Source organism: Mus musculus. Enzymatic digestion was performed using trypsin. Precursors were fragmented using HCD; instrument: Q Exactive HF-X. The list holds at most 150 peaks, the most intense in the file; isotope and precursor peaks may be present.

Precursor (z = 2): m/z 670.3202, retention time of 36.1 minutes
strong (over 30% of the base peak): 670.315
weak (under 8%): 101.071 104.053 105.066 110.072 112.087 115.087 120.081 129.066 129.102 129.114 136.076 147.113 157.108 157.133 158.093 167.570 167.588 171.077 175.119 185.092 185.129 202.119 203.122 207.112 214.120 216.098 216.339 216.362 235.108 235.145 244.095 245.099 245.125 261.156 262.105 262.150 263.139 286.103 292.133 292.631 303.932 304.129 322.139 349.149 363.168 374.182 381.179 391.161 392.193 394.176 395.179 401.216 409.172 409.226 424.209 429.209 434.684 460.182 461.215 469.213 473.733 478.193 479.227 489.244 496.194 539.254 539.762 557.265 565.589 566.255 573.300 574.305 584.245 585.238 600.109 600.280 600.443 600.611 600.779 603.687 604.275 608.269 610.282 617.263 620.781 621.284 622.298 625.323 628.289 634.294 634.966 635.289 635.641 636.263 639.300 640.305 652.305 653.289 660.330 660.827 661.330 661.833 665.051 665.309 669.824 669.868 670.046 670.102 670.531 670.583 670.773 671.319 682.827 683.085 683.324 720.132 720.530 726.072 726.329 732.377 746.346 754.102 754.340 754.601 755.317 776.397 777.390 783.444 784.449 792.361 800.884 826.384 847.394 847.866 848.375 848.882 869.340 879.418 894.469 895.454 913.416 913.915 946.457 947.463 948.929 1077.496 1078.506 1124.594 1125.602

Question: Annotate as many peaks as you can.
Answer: 175.119 (y(1) +R); 489.244 (y(4) +QAD); 604.275 (y(5) +D); 732.377 (y(6) +K); 847.394 (y(7) +D); 946.457 (y(8) +V); 473.733 (y(8)^2); 1077.496 (y(9) +M); 539.254 (y(9)^2); 620.781 (y(10)^2 +Y); 263.139 (b(2) +VY); 394.176 (b(3) +M); 608.269 (b(5) +VD); 157.108 (y(1)-H2O); 158.093 (y(1)-NH3); 245.125 (b(2)-H2O); 235.145 (a(2)); 670.315 (p^2); 101.071 (immonium Q); 104.053 (immonium M); 112.087 (immonium R-NH3); 129.114 (immonium R); 136.076 (immonium Y); 395.179 (b(3)+i); 621.284 (y(10)^2+i); 947.463 (y(8)+i); 1078.506 (y(9)+i)

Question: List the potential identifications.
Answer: VYMVDKDQADR - confident
Further peaks fit a co-eluting peptide: SQGGVQPIPSQGGK, charge 2, m/z 670.35; its peaks: 147.113 (y(1)); 216.098 (b(2)); 261.156 (y(3)); 429.209 (b(5)); 557.265 (b(6)); 573.300 (y(6))